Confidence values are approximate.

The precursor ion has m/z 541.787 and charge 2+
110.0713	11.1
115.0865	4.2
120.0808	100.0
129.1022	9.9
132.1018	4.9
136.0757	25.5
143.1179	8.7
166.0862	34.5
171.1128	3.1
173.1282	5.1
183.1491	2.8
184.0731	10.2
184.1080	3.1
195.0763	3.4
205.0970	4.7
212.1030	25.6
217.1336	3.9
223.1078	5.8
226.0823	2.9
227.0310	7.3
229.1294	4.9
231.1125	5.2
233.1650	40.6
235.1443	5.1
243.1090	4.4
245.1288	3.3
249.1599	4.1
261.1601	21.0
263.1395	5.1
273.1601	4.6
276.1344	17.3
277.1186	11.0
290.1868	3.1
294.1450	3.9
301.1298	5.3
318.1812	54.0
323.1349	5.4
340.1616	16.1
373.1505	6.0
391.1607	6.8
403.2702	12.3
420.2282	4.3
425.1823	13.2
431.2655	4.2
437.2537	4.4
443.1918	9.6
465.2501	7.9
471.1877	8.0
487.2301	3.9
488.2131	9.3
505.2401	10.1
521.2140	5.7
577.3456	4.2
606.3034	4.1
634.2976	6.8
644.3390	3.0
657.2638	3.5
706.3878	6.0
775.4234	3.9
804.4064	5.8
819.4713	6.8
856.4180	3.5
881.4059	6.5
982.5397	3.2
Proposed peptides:
1. IFGIFPNQF - 0.99
Modifications: none
Calculated mass: 1081.5597 Da
Explained intensity: 63%
Bonds covered: 6 of 8
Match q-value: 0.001
Source protein: Probable phospholipid-transporting ATPase IM (ATP8B4, Q8TF62)
Species: Homo sapiens
Observed mass: 1081.559 Da
Peak assignments: 166.0862 = y1 +F; 294.1450 = y2 +Q; 505.2401 = y4 +PN; 261.1601 = b2 +IF; 318.1812 = b3 +G; 431.2655 = b4 +I; 276.1344 = y2-H2O; 277.1186 = y2-NH3; 391.1607 = y3-NH3; 487.2301 = y4-H2O; 488.2131 = y4-NH3; 233.1650 = a2; 290.1868 = a3; 403.2702 = a4; 143.1179 = internal GI-CO; 171.1128 = internal GI; 184.1080 = internal PN-CO; 205.0970 = internal FG; 212.1030 = internal PN; 217.1336 = internal FP-CO; 243.1090 = internal NQ; 245.1288 = internal FP; 340.1616 = internal PNQ; 465.2501 = internal FGIF; 120.0808 = immonium F

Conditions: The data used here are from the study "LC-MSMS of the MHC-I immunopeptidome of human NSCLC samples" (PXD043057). Sample species: Homo sapiens. The sample: material: lung tumor tissue; clinical group: non-small cell lung carcinoma; extract: MHC class I immunoprecipitation (W6/32), eluted peptides. Protease treatment was omitted before the peptides were measured. What were the spectra measured on? orbitrap.